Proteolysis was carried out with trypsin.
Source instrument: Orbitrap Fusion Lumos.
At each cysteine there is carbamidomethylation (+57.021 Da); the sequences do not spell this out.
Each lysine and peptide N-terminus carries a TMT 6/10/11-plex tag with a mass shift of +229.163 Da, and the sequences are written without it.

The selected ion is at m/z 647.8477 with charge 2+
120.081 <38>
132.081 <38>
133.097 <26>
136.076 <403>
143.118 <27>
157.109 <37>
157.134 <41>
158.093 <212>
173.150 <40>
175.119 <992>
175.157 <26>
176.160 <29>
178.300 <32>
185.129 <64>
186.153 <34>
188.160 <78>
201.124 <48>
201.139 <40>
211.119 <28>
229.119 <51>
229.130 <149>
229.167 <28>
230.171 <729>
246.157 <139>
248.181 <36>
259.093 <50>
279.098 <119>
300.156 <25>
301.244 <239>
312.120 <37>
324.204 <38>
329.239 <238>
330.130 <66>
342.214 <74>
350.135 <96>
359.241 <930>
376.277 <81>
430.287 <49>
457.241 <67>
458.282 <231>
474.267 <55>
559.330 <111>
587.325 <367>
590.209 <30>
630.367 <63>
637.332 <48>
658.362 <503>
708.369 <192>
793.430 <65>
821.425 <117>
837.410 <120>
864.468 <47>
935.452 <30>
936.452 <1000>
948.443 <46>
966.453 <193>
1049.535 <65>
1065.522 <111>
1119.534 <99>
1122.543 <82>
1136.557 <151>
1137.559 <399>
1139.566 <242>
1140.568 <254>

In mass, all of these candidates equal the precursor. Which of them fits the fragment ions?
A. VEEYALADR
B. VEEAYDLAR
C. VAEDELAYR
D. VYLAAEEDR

Answer: B
Matched ions (b and y): 9 for A, 15 for B, 3 for C and 3 for D.

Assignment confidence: firm
Ions assigned: 175.119 y1, 246.157 y2, 359.241 y3, 474.267 y4, 637.332 y5, 708.369 y6, 837.410 y7, 966.453 y8, 329.239 b1, 458.282 b2, 587.325 b3, 658.362 b4, 821.425 b5, 936.452 b6, 1049.535 b7, 157.109 y1-18, 158.093 y1-17, 229.130 y2-17, 342.214 y3-17, 457.241 y4-17, 948.443 y8-18, 301.244 a1, 430.287 a2, 559.330 a3, 630.367 a4, 793.430 a5, 157.134 LA-28 internal, 185.129 LA internal, 201.124 DL-28 internal, 229.119 DL internal, 259.093 EE internal, 279.098 YD internal, 300.156 DLA internal, 312.120 EEA-18 internal, 330.130 EEA internal, 350.135 AYD internal, 136.076 imm(Y), 230.171 whole tag